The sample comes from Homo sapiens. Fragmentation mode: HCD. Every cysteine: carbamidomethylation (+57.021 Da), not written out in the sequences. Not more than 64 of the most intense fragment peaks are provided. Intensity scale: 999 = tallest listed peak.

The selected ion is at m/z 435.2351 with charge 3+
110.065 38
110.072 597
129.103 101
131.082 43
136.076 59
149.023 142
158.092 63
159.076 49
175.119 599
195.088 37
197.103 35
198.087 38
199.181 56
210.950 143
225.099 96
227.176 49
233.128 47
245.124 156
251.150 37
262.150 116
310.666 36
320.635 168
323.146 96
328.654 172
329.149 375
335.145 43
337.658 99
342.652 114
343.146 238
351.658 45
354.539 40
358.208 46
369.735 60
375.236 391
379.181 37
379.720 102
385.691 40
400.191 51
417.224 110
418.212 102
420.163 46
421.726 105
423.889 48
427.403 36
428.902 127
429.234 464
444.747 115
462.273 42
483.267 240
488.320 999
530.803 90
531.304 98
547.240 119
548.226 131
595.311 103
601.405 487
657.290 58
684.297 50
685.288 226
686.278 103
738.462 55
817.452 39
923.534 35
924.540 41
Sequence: QNHGQHLILSR picked at isotope +1 (prob. 0.75) or Q[Deamidated]NHGQHLILSR (prob. 0.05) or QN[Deamidated]HGQHLILSR (prob. 0.05)
Protein's organism: Homo sapiens
Labelled peaks (first sequence): [(110.072, "imm. H"), (158.092, "y1-NH3"), (175.119, "y1"), (195.088, "internal-HG"), (199.181, "internal-LI-CO"), (225.099, "b2-H2O"), (227.176, "internal-LI"), (245.124, "y2-NH3"), (251.150, "internal-HL"), (262.150, "y2"), (323.146, "internal-HGQ"), (342.652, "b6-H2O++"), (343.146, "b6-NH3++"), (351.658, "b6++"), (358.208, "y3-NH3"), (369.735, "y6++"), (375.236, "y3"), (420.163, "b4-NH3"), (428.902, "prec-H2O+++"), (429.234, "prec-NH3+++"), (462.273, "y8++"), (488.320, "y4"), (530.803, "y9++"), (531.304, "y9++ isotope"), (547.240, "b5-H2O"), (548.226, "b5-NH3"), (601.405, "y5"), (684.297, "b6-H2O"), (685.288, "b6-NH3"), (738.462, "y6"), (923.534, "y8"), (924.540, "y8 isotope")]